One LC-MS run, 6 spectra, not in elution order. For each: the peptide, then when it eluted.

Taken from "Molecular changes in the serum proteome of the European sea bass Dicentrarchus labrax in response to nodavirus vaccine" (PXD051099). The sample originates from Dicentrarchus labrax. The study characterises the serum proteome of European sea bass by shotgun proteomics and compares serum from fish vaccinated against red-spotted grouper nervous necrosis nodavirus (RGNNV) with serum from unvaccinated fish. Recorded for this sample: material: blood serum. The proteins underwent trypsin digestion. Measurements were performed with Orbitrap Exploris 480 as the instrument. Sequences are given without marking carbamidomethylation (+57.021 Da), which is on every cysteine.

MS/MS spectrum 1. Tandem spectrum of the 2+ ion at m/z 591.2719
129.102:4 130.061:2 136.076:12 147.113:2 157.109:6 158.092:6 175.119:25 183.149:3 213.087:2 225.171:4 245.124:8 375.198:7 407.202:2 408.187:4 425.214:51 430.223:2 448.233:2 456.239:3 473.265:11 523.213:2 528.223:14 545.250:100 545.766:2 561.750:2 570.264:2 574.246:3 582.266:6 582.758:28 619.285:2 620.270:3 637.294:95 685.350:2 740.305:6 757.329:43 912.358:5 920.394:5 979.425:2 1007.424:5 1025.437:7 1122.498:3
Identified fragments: 175.119 -> y1+ +R, 425.214 -> y3+ +YS, 637.294 -> y5+ +PD, 912.358 -> y7+ +CD, 1025.437 -> y8+ +I, 430.223 -> b3+ +RIC, 545.250 -> b4+ +D, 757.329 -> b6+ +PD, 920.394 -> b7+ +Y, 1007.424 -> b8+ +S, 157.109 -> y1-H2O+, 158.092 -> y1-NH3+, 245.124 -> y2-NH3+, 407.202 -> y3-H2O+, 408.187 -> y3-NH3+, 523.213 -> y4-NH3+, 619.285 -> y5-H2O+, 620.270 -> y5-NH3+, 528.223 -> b4-NH3+, 740.305 -> b6-NH3+, 979.425 -> a8+, 582.266 -> prec-H2O++, 582.758 -> prec-NH3++, 213.087 -> int(DP), 136.076 -> Imm-Y
Candidate peptides:
- RICDPDYSR: 99%
Elution time: 18.9 minutes

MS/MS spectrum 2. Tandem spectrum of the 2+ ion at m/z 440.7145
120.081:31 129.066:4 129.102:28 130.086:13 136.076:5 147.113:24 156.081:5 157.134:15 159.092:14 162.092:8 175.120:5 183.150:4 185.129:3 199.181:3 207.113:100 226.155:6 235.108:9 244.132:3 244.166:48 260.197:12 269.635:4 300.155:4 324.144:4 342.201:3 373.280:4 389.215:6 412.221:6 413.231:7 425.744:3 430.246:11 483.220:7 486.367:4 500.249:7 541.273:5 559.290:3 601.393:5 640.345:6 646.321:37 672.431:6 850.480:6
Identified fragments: 147.113 -> y1+ +K, 244.166 -> y2+ +P, 430.246 -> y3+ +W, 559.290 -> y4+ +E, 646.321 -> y5+ +S, 235.108 -> b2+ +SF, 129.102 -> y1-H2O+, 130.086 -> y1-NH3+, 226.155 -> y2-H2O+, 541.273 -> y4-H2O+, 207.113 -> a2+, 120.081 -> Imm-F, 159.092 -> Imm-W
Candidate peptides:
- SFSEWPK: 99%
Probably co-isolated: KDQQM[Oxidation]ADLILK [z=3] - 244.132 -> b2+, 260.197 -> y2+, 373.280 -> y3+, 486.367 -> y4+, 500.249 -> b4+, 601.393 -> y5+, 672.431 -> y6+
Elution time: 40.5 minutes

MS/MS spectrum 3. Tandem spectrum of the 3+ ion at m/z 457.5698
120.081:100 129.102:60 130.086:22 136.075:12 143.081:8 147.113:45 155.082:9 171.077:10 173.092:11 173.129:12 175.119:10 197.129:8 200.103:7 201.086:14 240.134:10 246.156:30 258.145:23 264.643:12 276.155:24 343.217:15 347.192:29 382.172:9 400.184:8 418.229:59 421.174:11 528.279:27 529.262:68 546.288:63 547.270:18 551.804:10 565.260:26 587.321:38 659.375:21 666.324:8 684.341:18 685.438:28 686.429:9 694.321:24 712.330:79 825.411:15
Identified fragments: 147.113 -> y1+ +K, 276.155 -> y2+ +E, 347.192 -> y3+ +A, 418.229 -> y4+ +A, 546.288 -> y5+ +Q, 659.375 -> y6+ +I, 565.260 -> b5+, 712.330 -> b6+ +F, 825.411 -> b7+ +I, 129.102 -> y1-H2O+, 130.086 -> y1-NH3+, 258.145 -> y2-H2O+, 528.279 -> y5-H2O+, 529.262 -> y5-NH3+, 264.643 -> y5-H2O++, 694.321 -> b6-H2O+, 143.081 -> int(AA), 173.092 -> int(AE-CO), 200.103 -> int(QA), 201.086 -> int(AE), 400.184 -> int(QAAE), 421.174 -> int(EGSF), 120.081 -> Imm-F, 136.075 -> Imm-Y
Candidate peptides:
- KYEGSFIQAAEK: 99%
Elution time: 31.1 minutes

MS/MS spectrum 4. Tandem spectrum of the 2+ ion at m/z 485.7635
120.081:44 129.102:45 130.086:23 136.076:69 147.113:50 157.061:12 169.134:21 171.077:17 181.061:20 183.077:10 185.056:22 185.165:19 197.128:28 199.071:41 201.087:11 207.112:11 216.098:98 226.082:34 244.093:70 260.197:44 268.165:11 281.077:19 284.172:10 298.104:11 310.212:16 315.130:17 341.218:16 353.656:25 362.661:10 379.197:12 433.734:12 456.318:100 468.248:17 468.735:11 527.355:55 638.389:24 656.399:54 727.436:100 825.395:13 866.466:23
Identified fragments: 147.113 -> y1+ +K, 260.197 -> y2+ +I, 456.318 -> y4+ +PV, 527.355 -> y5+ +A, 656.399 -> y6+ +E, 727.436 -> y7+ +A, 244.093 -> b2+ +NE, 315.130 -> b3+ +A, 129.102 -> y1-H2O+, 130.086 -> y1-NH3+, 638.389 -> y6-H2O+, 226.082 -> b2-H2O+, 298.104 -> b3-NH3+, 216.098 -> a2+, 169.134 -> int(PV-CO), 183.077 -> int(EA-H2O), 197.128 -> int(PV), 201.087 -> int(EA), 268.165 -> int(APV), 310.212 -> int(PVI)
Candidate peptides:
- NEAEAPVIK: 99%
Elution time: 25.1 minutes

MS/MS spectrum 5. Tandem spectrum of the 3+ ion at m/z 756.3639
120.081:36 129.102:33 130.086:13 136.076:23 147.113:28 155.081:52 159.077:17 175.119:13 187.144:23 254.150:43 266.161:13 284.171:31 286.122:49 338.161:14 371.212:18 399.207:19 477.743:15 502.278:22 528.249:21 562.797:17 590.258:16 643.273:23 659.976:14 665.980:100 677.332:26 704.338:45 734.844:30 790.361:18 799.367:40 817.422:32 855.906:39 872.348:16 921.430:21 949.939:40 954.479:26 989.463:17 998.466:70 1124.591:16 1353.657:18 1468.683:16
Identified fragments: 147.113 -> y1+ +K, 284.171 -> y2+ +H, 502.278 -> y4+ +AF, 704.338 -> y6+ +SD, 817.422 -> y7+ +I, 954.479 -> y8+ +H, 477.743 -> y8++, 1124.591 -> y10+ +GL, 562.797 -> y10++, 1353.657 -> y13+ +GGD, 677.332 -> y13++, 1468.683 -> y14+ +D, 734.844 -> y14++, 799.367 -> y15++ +E, 855.906 -> y16++ +L, 921.430 -> y17++ +M, 949.939 -> y18++ +G, 998.466 -> y19++ +P, 665.980 -> y19+++, 159.077 -> b2+ +AS, 129.102 -> y1-H2O+, 130.086 -> y1-NH3+, 266.161 -> y2-H2O+, 790.361 -> y15-H2O++, 989.463 -> y19-H2O++, 254.150 -> b3-H2O+, 155.081 -> int(PG), 286.122 -> int(PGM), 399.207 -> int(LPGM), 528.249 -> int(PGMLE), 643.273 -> int(PGMLED), 120.081 -> Imm-F
Candidate peptides:
- ASLPGMLEDGGDGLHISDAFHK: 99%
Elution time: 72.2 minutes

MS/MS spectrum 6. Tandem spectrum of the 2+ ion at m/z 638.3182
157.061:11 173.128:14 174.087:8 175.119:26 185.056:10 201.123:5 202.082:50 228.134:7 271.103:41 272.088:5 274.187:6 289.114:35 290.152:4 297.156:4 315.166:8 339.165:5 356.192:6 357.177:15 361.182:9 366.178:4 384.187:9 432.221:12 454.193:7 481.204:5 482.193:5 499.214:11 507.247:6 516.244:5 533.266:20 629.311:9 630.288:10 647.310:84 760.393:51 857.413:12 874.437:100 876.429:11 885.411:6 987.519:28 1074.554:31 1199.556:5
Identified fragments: 175.119 -> y1+ +R, 361.182 -> y3+ +AD, 432.221 -> y4+ +A, 533.266 -> y5+ +T, 647.310 -> y6+ +N, 760.393 -> y7+ +I, 874.437 -> y8+ +N, 987.519 -> y9+ +L, 1074.554 -> y10+ +S, 202.082 -> b2+ +SN, 289.114 -> b3+ +S, 516.244 -> b5+ +LN, 630.288 -> y6-NH3+, 857.413 -> y8-NH3+, 185.056 -> b2-NH3+, 271.103 -> b3-H2O+, 272.088 -> b3-NH3+, 384.187 -> b4-H2O+, 499.214 -> b5-NH3+, 174.087 -> a2+, 629.311 -> prec-H2O++, 173.128 -> int(SL-CO), 201.123 -> int(SL), 228.134 -> int(LN), 297.156 -> int(NSL-H2O), 315.166 -> int(NSL)
Candidate peptides:
- SNSLNINTAADR: 99%
Elution time: 31.1 minutes